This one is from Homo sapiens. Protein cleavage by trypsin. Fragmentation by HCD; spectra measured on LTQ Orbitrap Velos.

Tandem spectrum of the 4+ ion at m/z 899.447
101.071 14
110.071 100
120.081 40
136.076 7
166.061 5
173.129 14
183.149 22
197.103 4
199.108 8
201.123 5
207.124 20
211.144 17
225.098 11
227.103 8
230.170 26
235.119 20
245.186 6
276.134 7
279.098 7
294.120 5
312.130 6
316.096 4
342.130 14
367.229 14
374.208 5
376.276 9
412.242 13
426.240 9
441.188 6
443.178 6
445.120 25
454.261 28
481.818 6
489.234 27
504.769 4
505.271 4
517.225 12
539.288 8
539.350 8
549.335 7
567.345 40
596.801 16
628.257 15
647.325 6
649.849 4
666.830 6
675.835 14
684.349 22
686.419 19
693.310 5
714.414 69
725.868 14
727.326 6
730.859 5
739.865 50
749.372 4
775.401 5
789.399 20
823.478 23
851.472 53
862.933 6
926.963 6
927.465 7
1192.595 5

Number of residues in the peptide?
Length: 29 residues.

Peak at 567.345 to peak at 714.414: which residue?
Delta = 147.069; match: phenylalanine (F) (residue mass 147.068).

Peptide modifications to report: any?
Yep: a TMT 6/10/11-plex tag on the N-terminus.

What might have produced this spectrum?
1) [+229.1629]-HSLFHPEDTGQVFQVSHSFPHPLYDMSLL - 99%

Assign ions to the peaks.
{"110.071": "Imm-H", "714.414": "b4", "851.472": "b5", "739.865": "b11 2+", "120.081": "Imm-F", "567.345": "b3", "454.261": "b2", "489.234": "internal-PLYD", "230.170": "intact tag", "823.478": "a5", "183.149": "internal-PL-CO", "235.119": "internal-HP", "207.124": "internal-HP-CO", "789.399": "b12 2+", "686.419": "a4", "211.144": "internal-PL", "596.801": "b8 2+", "628.257": "internal-PEDTGQ", "367.229": "b1", "342.130": "internal-PED", "675.835": "b10 2+", "101.071": "Imm-Q", "173.129": "internal-SL-CO", "225.098": "internal-SH", "426.240": "b5 2+", "539.350": "a3", "199.108": "internal-PE-CO", "539.288": "b7 2+", "227.103": "internal-PE", "279.098": "internal-YD", "927.465": "b14 2+ isotope", "549.335": "b3-H2O", "136.076": "Imm-Y", "276.134": "internal-FQ", "312.130": "internal-SHS", "443.178": "internal-PEDT", "245.186": "y2", "666.830": "y11 2+", "647.325": "b9 2+", "862.933": "b13 2+", "926.963": "b14 2+", "201.123": "internal-SL", "294.120": "internal-SHS-H2O", "374.208": "internal-PLY", "730.859": "b11-H2O 2+", "1192.595": "b8", "197.103": "internal-SH-CO"}

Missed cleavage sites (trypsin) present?
None present.

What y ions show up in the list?
y2 and y11.

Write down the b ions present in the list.
b1, b2, b3, b4, b5, b7, b8, b9, b10, b11, b12, b13 and b14.